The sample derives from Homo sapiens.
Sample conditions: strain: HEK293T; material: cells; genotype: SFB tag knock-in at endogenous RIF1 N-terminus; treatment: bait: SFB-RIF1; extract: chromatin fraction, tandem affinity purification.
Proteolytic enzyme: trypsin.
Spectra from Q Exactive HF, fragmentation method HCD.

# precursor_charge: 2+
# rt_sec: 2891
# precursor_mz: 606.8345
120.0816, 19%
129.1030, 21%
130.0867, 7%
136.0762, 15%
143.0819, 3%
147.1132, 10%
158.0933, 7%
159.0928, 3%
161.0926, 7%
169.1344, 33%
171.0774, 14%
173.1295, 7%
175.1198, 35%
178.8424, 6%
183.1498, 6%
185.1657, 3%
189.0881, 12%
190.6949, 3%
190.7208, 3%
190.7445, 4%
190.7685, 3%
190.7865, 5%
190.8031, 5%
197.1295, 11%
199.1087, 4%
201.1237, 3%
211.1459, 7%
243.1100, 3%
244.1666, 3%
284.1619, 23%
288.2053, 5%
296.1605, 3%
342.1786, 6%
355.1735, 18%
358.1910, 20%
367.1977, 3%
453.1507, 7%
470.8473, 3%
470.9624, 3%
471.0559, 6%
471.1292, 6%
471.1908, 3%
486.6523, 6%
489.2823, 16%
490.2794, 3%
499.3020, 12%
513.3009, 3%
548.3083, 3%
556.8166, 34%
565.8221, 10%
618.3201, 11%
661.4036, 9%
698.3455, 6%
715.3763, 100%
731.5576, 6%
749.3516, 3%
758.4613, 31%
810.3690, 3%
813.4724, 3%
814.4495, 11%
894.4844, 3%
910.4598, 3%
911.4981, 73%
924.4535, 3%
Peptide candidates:
1) TSLPVPESNLR [99%]
Monoisotopic mass: 1211.6510 Da | Precursor error: +2.8 ppm | Intensity explained: 57% | Cleavages seen: 8 of 10 | Protein match: Telomere-associated protein RIF1 (RIF1, Q5UIP0) | Measured neutral mass: 1211.654 Da | Residues whose order the peaks leave open: T1-S2, S8-N9
Assigned peaks: 175.1198 y1, 288.2053 y2, 489.2823 y4, 618.3201 y5, 715.3763 y6, 358.1910 y6^2, 814.4495 y7, 911.4981 y8, 189.0881 b2, 158.0933 y1-NH3, 698.3455 y6-NH3, 894.4844 y8-NH3, 171.0774 b2-H2O, 284.1619 b3-H2O, 161.0926 a2, 169.1344 internal-PV-CO, 173.1295 internal-SL-CO, 183.1498 internal-LP-CO, 197.1295 internal-PV, 201.1237 internal-SL, 211.1459 internal-LP